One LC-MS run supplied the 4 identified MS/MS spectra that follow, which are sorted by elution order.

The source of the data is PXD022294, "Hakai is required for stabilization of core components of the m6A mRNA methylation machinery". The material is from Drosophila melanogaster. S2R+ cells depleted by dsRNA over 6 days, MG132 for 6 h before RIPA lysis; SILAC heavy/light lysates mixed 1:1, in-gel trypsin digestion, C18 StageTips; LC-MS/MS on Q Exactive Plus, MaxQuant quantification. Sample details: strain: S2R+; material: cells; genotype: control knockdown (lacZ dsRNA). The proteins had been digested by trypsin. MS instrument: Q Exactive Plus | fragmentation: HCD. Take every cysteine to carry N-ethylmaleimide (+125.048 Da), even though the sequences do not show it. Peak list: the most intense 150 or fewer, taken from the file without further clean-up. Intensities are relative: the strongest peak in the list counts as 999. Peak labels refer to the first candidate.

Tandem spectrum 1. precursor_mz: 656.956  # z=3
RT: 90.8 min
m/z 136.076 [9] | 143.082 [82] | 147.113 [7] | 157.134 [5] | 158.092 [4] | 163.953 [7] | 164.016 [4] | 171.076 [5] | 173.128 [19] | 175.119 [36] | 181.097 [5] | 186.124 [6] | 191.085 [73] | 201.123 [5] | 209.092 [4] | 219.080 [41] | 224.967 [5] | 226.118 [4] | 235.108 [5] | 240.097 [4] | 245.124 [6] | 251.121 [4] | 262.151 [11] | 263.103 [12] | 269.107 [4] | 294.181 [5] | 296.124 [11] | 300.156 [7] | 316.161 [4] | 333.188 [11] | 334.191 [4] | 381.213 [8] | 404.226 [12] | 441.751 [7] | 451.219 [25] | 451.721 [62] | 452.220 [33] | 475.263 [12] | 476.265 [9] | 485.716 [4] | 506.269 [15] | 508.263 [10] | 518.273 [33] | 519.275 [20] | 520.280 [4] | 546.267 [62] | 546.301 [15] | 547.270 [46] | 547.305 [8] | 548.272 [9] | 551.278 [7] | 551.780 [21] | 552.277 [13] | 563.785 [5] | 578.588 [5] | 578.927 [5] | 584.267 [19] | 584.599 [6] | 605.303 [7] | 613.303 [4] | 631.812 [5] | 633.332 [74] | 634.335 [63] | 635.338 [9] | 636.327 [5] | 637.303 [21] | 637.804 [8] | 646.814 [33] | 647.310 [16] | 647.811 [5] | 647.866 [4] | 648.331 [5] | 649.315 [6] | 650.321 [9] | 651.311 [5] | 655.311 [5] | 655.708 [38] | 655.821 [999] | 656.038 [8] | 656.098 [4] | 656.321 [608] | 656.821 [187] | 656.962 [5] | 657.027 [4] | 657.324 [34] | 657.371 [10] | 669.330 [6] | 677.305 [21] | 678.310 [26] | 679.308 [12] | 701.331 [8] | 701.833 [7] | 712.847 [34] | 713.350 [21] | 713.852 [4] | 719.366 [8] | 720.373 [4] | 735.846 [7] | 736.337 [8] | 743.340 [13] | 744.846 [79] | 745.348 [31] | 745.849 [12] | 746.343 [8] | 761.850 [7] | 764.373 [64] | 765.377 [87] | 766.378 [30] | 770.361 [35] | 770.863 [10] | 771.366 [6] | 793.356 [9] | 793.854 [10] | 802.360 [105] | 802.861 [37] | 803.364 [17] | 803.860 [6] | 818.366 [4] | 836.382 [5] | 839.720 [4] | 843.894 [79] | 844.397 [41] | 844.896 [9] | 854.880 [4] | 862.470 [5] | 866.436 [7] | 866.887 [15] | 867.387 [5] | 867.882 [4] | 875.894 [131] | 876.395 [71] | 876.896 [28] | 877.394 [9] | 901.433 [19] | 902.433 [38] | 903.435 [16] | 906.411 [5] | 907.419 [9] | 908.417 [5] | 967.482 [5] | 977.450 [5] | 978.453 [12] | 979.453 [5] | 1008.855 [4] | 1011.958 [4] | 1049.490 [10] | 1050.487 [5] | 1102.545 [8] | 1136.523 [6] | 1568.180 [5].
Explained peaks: y1 175.12, y5 613.30, y7^2 441.75, y8^2 506.27, y9^2 563.79, y10^2 637.30, y11^2 701.33, y12^2 744.85, y13^2 802.36, y14^2 875.89, y14^3 584.27, b2 219.08, y1-NH3 158.09, y10-CH4SO^2 605.30, y11-CH4SO^2 669.33, y12-CH4SO^2 712.85, y12-H2O^2 735.85, y12-NH3^2 736.34, y13-CH4SO^2 770.36, y13-H2O^2 793.36, y13-NH3^2 793.85, y14-CH4SO^2 843.89, y14-H2O^2 866.89, a2 191.09, y14^3 M+1 584.60, y10^2 M+1 637.80, y11^2 M+1 701.83, y12-CH4SO^2 M+1 713.35, y12-CH4SO^2 M+2 713.85, y12^2 M+1 745.35, y12^2 M+2 745.85, y13-CH4SO^2 M+1 770.86, y13-CH4SO^2 M+2 771.37, y13^2 M+1 802.86, y13^2 M+2 803.36, y13^2 M+3 803.86, y14-CH4SO^2 M+1 844.40, y14-CH4SO^2 M+2 844.90, y14-H2O^2 M+1 867.39, y14-H2O^2 M+2 867.88, y14^2 M+1 876.40, y14^2 M+2 876.90, y14^2 M+3 877.39
Peptide call: SMFDSQM[+15.9949]DELREAHTR
Estimated confidence: 0.99
Competing matches: none

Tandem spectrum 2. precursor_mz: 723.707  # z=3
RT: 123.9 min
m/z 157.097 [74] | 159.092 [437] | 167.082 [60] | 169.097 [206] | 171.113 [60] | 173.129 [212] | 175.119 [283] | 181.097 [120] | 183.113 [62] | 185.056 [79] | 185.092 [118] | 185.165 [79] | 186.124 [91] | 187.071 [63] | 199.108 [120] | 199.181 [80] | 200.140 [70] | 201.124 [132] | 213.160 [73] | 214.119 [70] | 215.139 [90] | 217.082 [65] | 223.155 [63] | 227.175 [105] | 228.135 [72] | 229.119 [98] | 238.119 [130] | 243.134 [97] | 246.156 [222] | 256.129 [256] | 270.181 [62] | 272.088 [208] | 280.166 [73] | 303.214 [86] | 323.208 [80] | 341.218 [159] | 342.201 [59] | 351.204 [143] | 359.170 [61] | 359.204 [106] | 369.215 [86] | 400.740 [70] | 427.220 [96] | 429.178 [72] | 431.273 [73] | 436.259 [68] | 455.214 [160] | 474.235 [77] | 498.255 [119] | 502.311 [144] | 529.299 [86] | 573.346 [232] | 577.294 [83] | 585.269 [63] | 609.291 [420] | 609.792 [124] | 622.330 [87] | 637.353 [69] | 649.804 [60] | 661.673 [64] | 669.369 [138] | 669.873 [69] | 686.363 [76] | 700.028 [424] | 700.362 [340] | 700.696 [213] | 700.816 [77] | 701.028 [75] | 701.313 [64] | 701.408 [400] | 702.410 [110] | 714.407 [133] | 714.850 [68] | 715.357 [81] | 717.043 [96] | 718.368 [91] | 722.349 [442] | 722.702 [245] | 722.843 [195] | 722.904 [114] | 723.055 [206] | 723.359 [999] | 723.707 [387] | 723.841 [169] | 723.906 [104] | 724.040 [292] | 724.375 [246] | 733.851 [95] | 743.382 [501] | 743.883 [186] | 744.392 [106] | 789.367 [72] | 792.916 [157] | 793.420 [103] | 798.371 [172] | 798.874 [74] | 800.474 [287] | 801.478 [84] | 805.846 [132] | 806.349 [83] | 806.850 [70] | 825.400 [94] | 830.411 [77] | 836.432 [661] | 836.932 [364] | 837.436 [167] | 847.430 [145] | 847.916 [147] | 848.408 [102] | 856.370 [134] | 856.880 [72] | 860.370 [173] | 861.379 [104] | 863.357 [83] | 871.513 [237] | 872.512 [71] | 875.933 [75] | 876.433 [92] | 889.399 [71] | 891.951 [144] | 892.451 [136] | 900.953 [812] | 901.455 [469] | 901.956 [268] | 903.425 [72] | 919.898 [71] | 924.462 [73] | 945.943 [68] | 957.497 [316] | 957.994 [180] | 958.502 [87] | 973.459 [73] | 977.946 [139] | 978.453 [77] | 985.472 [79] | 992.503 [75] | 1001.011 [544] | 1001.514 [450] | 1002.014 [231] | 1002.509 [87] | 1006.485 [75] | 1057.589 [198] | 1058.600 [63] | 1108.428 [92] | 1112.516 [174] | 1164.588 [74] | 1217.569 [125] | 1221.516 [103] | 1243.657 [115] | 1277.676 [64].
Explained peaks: y1 175.12, y2 303.21, y3 431.27, y4 502.31, y5 573.35, y6 701.41, y6^2 351.20, y7 800.47, y7^2 400.74, y8 871.51, y8^2 436.26, y9 1057.59, y9^2 529.30, y11 1243.66, y11^2 622.33, y12^2 686.36, y13^2 743.38, y14^2 792.92, y15^2 836.43, y16^2 900.95, y17^2 957.50, y18^2 1001.01, y19^3 700.03, b2 169.10, b3 256.13, b4 369.22, b5 498.26, b11 1112.52, y16-H2O^2 891.95, y18-NH3^2 992.50, b3-H2O 238.12, a3 228.14, a4 341.22, precursor^3 723.71, PS-CO internal 157.10, PS-H2O internal 167.08, AV internal 171.11, SI-CO internal 173.13, SI-H2O internal 183.11, PS internal 185.09, VN-CO internal 186.12, GE internal 187.07, SI internal 201.12, VN internal 214.12, IE-CO internal 215.14, ES internal 217.08, IE internal 243.13, PSIE internal 427.22, imm(W) 159.09, y19^3 M+1 700.36, y19^3 M+2 700.70, y19^3 M+3 701.03, y6 M+1 702.41, precursor^3 M+1 724.04, precursor^3 M+2 724.38, y13^2 M+1 743.88, y14^2 M+1 793.42, y7 M+1 801.48, y15^2 M+1 836.93, y15^2 M+2 837.44, y8 M+1 872.51, y16-H2O^2 M+1 892.45, y16^2 M+1 901.46, y16^2 M+2 901.96, y17^2 M+1 957.99, y17^2 M+2 958.50, y18^2 M+1 1001.51, y18^2 M+2 1002.01, y18^2 M+3 1002.51, y9 M+1 1058.60
Peptide call: APSIESVNQGEWAVQAAQKR
Estimated confidence: 0.99
Competing matches: none

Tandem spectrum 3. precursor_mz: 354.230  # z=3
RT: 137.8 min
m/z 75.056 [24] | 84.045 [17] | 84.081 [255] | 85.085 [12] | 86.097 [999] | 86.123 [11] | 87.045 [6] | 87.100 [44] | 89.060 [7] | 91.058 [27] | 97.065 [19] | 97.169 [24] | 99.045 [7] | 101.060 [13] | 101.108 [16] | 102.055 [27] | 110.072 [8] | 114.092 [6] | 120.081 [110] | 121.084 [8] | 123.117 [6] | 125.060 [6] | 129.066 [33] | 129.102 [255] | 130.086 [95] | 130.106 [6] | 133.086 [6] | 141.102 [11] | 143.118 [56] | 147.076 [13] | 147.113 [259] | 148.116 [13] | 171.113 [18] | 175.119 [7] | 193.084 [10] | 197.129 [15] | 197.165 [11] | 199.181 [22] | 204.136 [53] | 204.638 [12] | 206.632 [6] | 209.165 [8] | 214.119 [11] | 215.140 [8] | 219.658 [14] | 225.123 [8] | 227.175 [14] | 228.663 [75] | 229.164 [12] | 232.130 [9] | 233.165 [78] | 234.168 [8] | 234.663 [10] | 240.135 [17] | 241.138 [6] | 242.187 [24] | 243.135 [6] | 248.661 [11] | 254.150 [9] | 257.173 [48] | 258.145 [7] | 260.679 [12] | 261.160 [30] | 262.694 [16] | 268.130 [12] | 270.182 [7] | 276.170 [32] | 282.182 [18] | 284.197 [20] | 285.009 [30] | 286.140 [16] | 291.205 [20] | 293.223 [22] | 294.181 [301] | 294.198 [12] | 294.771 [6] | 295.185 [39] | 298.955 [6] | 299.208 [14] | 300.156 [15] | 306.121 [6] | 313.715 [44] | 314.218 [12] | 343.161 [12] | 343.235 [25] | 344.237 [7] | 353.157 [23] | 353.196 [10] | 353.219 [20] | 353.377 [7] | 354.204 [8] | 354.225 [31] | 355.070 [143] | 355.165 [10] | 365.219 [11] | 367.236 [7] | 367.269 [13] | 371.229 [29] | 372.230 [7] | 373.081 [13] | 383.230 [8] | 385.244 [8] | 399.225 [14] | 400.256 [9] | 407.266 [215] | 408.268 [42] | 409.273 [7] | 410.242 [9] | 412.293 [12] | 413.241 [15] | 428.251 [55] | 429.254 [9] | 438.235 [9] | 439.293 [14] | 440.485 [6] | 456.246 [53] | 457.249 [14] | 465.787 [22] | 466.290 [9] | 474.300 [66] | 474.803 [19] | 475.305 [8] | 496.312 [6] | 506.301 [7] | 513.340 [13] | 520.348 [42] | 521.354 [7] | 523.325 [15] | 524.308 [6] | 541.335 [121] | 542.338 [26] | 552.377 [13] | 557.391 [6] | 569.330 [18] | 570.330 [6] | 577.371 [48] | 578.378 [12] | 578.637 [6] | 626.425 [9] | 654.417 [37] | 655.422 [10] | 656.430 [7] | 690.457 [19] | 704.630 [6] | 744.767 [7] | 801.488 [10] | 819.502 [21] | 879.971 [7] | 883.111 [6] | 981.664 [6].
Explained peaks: y1 147.11, y2 294.18, y3 407.27, y3^2 204.14, y4 520.35, y4^2 260.68, y5 577.37, y6 690.46, y7 819.50, y8^2 474.30, b2 242.19, b3 371.23, b5 541.34, b6 654.42, y1-H2O 129.10, y1-NH3 130.09, y2-H2O 276.17, y7-H2O 801.49, y8-NH3^2 465.79, b5-H2O 523.33, b5-NH3 524.31, a3 343.24, a5 513.34, a6 626.43, LG-CO internal 143.12, LG internal 171.11, LL-CO internal 199.18, EL-CO internal 215.14, EL-H2O internal 225.12, LL internal 227.18, LF-CO internal 233.17, KE-H2O internal 240.14, EL internal 243.14, KE internal 258.15, LF internal 261.16, LGL internal 284.20, ELG internal 300.16, ELGL internal 413.24, KELG internal 428.25, imm(E-H2O) 84.05, imm(K-NH3) 84.08, imm(L/I) 86.10, imm(K) 101.11, imm(E) 102.06, imm(F) 120.08, imm(K-NH3) M+1 85.09, imm(L/I) M+1 87.10, imm(F) M+1 121.08, y1-H2O M+1 130.11, y1 M+1 148.12, y3^2 M+1 204.64, LF-CO internal M+1 234.17, KE-H2O internal M+1 241.14, y2 M+1 295.19, a3 M+1 344.24, b3 M+1 372.23, y3 M+1 408.27, y3 M+2 409.27, KELG internal M+1 429.25, y8-NH3^2 M+1 466.29, y8^2 M+1 474.80, y8^2 M+2 475.31, y4 M+1 521.35, b5 M+1 542.34, y5 M+1 578.38, b6 M+1 655.42, b6 M+2 656.43
Peptide call: LKELGLLFK
Estimated confidence: 0.99
Competing matches: none

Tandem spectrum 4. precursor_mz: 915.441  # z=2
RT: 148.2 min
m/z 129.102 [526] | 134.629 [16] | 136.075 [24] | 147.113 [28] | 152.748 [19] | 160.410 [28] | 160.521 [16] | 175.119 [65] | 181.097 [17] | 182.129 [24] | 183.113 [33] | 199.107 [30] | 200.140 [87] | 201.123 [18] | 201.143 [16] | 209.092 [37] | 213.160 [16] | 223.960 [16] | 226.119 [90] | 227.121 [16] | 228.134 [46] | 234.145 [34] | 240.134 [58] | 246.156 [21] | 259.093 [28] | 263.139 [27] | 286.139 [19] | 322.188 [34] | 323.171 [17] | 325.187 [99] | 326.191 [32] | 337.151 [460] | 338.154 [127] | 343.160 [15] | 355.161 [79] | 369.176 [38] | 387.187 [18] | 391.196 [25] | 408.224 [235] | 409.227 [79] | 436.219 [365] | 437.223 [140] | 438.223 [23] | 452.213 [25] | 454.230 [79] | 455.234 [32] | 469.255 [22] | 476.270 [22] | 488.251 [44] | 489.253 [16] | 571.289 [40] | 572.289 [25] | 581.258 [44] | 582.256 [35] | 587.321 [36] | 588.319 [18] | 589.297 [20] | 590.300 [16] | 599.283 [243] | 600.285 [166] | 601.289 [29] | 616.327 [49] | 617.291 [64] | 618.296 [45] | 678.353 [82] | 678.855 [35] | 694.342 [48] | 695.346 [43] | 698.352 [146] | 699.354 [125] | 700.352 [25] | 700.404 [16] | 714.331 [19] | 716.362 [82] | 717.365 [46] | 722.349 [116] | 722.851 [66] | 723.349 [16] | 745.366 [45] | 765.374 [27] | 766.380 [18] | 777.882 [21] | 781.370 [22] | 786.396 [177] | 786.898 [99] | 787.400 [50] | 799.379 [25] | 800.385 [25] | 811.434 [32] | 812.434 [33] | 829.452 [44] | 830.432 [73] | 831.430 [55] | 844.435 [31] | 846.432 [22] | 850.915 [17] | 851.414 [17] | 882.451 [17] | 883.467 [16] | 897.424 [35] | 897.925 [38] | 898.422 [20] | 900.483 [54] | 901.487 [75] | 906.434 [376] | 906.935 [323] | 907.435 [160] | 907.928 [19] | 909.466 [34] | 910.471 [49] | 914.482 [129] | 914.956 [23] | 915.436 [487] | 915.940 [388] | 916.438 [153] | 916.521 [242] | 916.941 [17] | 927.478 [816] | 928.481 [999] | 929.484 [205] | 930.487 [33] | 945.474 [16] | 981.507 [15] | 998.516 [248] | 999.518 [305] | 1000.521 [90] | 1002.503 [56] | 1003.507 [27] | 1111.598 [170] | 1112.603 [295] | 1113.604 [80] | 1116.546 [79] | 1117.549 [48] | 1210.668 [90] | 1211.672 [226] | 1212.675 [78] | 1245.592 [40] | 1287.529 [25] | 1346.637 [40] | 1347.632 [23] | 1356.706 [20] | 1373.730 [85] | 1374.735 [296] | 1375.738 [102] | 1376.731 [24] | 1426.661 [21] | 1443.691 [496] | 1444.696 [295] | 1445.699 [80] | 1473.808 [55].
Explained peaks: y1 175.12, y2 322.19, y3 469.26, y4 616.33, y5 745.37, y6 844.44, y7 945.47, y8 1002.50, y9 1116.55, y10 1245.59, y11 1346.64, y12 1443.69, y12^2 722.35, y13^2 786.40, y14^2 850.92, b2 259.09, b3 387.19, b6 714.33, y7-H2O 927.48, y12-NH3 1426.66, y13-NH3^2 777.88, b3-H2O 369.18, precursor-H2O^2 906.43, precursor^2 915.44, y12^2 M+1 722.85, y12^2 M+2 723.35, y13^2 M+1 786.90, y13^2 M+2 787.40, y14^2 M+1 851.41, precursor-H2O^2 M+1 906.94, precursor-H2O^2 M+2 907.44, precursor^2 M+1 915.94, precursor^2 M+2 916.44, precursor^2 M+3 916.94, y8 M+1 1003.51, y9 M+1 1117.55, y11 M+1 1347.63, y12 M+1 1444.70, y12 M+2 1445.70
Peptide call: EEKPTENGTVEFFFR
Estimated confidence: 0.99
Competing matches: none